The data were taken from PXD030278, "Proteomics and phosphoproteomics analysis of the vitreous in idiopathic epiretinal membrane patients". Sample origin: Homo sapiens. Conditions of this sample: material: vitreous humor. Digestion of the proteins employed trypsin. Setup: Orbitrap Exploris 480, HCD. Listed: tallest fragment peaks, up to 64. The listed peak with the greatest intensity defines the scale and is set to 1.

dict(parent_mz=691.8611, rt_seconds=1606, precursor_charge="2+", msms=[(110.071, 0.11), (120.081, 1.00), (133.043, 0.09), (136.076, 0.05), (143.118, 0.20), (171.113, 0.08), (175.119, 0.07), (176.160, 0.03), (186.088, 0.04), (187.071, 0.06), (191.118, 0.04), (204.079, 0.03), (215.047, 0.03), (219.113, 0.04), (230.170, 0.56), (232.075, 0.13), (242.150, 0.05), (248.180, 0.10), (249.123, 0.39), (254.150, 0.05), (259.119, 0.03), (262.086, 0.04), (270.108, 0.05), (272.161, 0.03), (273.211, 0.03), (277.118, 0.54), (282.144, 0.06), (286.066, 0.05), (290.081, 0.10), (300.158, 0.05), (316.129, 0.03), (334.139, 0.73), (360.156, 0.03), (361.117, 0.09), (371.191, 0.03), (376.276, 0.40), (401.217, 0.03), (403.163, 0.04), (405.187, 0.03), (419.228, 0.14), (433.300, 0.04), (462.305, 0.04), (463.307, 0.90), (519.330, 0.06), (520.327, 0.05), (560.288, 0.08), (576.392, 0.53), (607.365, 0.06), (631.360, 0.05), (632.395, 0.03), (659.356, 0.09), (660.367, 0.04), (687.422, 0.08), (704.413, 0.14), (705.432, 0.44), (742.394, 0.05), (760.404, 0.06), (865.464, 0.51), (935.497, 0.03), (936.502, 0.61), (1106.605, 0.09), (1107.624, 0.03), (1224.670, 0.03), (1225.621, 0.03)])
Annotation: Imm-F 120.081 | Imm-C(cam) 133.043 | internal GI-CO 143.118 | internal GI 171.113 | internal EG 187.071 | internal AC(cam)-CO 204.079 | intact tag 230.170 | internal AC(cam) 232.075 | internal GIA 242.150 | a2 249.123 | internal C(cam)E-CO 262.086 | b2 277.118 | internal EGI-H2O 282.144 | internal C(cam)E 290.081 | internal EGI 300.158 | b3-H2O 316.129 | b3 334.139 | internal AC(cam)E 361.117 | internal EGIA 371.191 | y1 376.276 | internal C(cam)EI 403.163 | y2 463.307 | y3 576.392 | y4-H2O 687.422 | y4 705.432 | y5 865.464 | y6 936.502 | y8 1106.605
Peptide candidates:
  FEGIAC(cam)EISK(tmt) | near certain, 99%
Mods: carbamidomethylation on C6 and a TMT 6/10/11-plex tag on K10; Monoisotopic mass: 1381.7114 Da; Mass error: -2.7 ppm; Intensity explained: 81%; Protein: Complement component C9 (C9, P02748); Protein positions: 534-543; Species: Homo sapiens; Residues whose order the peaks leave open: F1-E2